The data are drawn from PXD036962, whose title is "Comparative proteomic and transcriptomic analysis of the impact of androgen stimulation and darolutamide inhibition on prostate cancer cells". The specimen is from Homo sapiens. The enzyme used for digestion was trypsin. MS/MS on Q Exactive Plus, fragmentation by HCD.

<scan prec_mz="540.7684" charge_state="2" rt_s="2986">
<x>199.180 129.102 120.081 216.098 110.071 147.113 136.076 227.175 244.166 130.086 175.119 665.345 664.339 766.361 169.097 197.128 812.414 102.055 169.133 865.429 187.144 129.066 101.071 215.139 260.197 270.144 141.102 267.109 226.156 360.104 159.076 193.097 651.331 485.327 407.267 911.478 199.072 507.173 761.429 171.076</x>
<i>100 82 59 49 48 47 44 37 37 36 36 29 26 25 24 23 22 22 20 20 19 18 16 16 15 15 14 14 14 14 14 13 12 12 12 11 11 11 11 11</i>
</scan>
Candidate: TNVDEDFIK
Conf.: 90%
Modified residues: none
Calculated mass: 1079.5135 Da
Mass error: +8.1 ppm
Explained intensity: 39%
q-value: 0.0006
From protein: Ectopic P granules protein 5 homolog (EPG5, Q9HCE0)
Residues: 788-796
Protein's organism: Homo sapiens
Observed mass: 1079.522 Da
Residues the ladder does not order: T1-N2, E5-D6
Annotation: [(102.055, "Imm-E"), (120.081, "Imm-F"), (129.102, "y1-18"), (130.086, "y1-17"), (147.113, "y1"), (199.072, "b2-17"), (216.098, "b2"), (260.197, "y2"), (360.104, "internal DED"), (407.267, "y3"), (507.173, "internal DEDF"), (651.331, "y5"), (766.361, "y6"), (865.429, "y7")]